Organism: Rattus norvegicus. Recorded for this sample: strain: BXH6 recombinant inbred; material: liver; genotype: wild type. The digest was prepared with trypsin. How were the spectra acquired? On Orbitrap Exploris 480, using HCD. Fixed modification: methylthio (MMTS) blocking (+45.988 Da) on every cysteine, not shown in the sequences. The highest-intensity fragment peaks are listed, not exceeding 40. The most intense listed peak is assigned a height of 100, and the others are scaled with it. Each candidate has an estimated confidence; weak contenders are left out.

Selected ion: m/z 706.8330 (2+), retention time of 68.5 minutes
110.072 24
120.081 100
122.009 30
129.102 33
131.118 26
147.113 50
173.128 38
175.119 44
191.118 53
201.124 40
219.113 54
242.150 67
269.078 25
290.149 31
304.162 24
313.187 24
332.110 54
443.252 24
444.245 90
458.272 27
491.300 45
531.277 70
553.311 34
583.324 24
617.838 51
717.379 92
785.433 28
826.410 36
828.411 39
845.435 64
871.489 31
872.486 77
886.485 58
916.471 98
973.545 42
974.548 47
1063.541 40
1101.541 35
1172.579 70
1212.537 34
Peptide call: LSCFAQSVSPAEK (confident)
Modified residues: only the fixed ones
Elemental formula: C60H97N15O20S2
Calculated monoisotopic mass: 1411.6476 Da
Intensity explained: 51%
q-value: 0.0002
Source protein: Fascin (Fscn1, P85845)
Organism: Rattus norvegicus
Residues whose order the peaks leave open: L1-S2, S7-V8, P10-E12
Identified fragments:
110.072 24 unassigned
120.081 100 immonium F
122.009 30 unassigned
129.102 33 y1-H2O
131.118 26 unassigned
147.113 50 y1
173.128 38 a2
175.119 44 unassigned
191.118 53 int(FA-CO)
201.124 40 b2
219.113 54 int(FA)
242.150 67 unassigned
269.078 25 unassigned
290.149 31 unassigned
304.162 24 unassigned
313.187 24 unassigned
332.110 54 b3-H2O
443.252 24 unassigned
444.245 90 y4
458.272 27 unassigned
491.300 45 unassigned
531.277 70 y5
553.311 34 unassigned
583.324 24 unassigned
617.838 51 unassigned
717.379 92 y7
785.433 28 unassigned
826.410 36 unassigned
828.411 39 y8-NH3
845.435 64 y8
871.489 31 unassigned
872.486 77 unassigned
886.485 58 unassigned
916.471 98 y9
973.545 42 unassigned
974.548 47 unassigned
1063.541 40 y10
1101.541 35 unassigned
1172.579 70 unassigned
1212.537 34 y11
Looks chimeric with: LQAFQGYQVTMK, 2+, precursor 707.37. Ions: b2 242.150, b3 313.187, y7 826.410, y9 1101.541, y10 1172.579